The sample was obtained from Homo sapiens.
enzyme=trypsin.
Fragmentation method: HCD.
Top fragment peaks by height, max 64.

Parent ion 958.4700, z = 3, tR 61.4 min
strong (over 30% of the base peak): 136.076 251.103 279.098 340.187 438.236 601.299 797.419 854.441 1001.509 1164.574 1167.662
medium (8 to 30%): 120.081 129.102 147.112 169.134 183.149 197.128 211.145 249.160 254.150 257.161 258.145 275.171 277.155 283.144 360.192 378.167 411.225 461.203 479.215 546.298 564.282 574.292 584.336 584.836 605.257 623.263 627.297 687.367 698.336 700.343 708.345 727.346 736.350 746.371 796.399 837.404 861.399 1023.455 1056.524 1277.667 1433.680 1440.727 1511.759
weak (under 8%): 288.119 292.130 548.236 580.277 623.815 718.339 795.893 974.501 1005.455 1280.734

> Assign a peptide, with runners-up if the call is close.
DYVTSGITGEPLEAYIYFGPVYYQK (99%)

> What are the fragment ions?
120.081 = immonium F, 129.102 = y1-H2O, 136.076 = immonium Y, 147.112 = y1, 169.134 = PV-CO internal, 183.149 = PL-CO internal, 197.128 = PV internal, 211.145 = PL internal, 249.160 = YI-CO internal, 251.103 = a2, 254.150 = GPV internal, 257.161 = y2-H2O, 258.145 = y2-NH3, 275.171 = y2, 277.155 = YI internal, 279.098 = b2, 288.119 = TGE internal, 292.130 = YQ internal, 340.187 = EPL internal, 360.192 = PVY internal, 378.167 = b3, 411.225 = PLEA internal, 438.236 = y3, 461.203 = b4-H2O, 479.215 = b4, 548.236 = b5-H2O, 601.299 = y4, 605.257 = b6-H2O, 623.263 = b6, 718.339 = b7-H2O, 736.350 = b7, 797.419 = y6, 837.404 = b8, 854.441 = y7, 1001.509 = y8, 1005.455 = b10-H2O, 1023.455 = b10, 1164.574 = y9, 1277.667 = y10, 1433.680 = b14, 1440.727 = y11, 1511.759 = y12